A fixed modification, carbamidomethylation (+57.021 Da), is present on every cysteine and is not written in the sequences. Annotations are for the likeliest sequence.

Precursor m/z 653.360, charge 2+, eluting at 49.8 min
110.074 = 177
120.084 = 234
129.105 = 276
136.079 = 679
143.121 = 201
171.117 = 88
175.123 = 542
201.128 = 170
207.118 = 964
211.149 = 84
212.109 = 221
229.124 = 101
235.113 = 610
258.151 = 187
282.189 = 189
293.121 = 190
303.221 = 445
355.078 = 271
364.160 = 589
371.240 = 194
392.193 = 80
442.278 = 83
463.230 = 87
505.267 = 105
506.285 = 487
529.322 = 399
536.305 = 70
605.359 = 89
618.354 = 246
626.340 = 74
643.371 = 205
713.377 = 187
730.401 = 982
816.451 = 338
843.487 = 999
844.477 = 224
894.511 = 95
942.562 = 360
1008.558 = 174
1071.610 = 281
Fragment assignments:
536.305 → y_9^2
942.562 → y_8
1071.610 → y_9
Top hit: AYEVLSDPKKR [low]

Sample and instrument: Source organism: Homo sapiens. Precursors were fragmented using HCD.